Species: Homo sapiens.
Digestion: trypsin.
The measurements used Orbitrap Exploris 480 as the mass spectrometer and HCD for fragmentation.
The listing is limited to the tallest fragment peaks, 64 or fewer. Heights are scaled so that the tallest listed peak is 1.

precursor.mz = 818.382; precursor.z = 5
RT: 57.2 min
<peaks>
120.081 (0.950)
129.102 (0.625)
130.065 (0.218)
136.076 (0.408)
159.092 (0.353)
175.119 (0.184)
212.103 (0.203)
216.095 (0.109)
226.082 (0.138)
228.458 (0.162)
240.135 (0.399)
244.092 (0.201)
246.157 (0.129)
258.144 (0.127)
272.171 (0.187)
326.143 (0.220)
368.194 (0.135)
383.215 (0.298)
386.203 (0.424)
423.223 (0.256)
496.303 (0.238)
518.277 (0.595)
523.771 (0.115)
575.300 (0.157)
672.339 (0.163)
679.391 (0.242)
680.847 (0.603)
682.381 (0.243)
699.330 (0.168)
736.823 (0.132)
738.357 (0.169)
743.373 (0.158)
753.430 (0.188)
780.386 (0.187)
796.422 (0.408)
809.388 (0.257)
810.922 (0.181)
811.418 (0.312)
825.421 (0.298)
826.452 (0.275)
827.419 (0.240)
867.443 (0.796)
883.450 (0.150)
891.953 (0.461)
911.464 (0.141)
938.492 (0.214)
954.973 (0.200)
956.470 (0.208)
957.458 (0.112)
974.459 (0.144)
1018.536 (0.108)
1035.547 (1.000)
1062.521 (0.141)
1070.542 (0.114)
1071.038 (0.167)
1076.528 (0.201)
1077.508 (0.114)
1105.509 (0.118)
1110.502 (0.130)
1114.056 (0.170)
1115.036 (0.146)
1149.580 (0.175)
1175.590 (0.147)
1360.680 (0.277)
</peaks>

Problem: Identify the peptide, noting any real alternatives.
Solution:
1. EKQPSEGAFSENNAENESGGDKPPIDPNNPAANWLHAR (firm)

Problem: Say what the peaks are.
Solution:
175.119,y1
246.157,y2
383.215,y3
496.303,y4
682.381,y5
796.422,y6
938.492,y8
1035.547,y9
518.277,y9²⁺
1149.580,y10
575.300,y10²⁺
1360.680,y12
680.847,y12²⁺
738.357,y13²⁺
891.953,y16²⁺
1070.542,y20²⁺
1114.056,y21²⁺
258.144,b2
386.203,b3
699.330,b6
974.459,b9
1018.536,y9-NH3
672.339,y12-NH3²⁺
883.450,y16-NH3²⁺
240.135,b2-H2O
368.194,b3-H2O
809.388,b8-H2O
736.823,b14-NH3²⁺
212.103,int(PN)
226.082,int(EN-H2O)
244.092,int(EN)
326.143,int(PNN)
423.223,int(PPID)
120.081,immonium F
159.092,immonium W
1071.038,y20²⁺+i

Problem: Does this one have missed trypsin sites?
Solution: 1; cleavage was missed after K2.

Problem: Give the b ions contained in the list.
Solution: b2, b3, b6 and b9.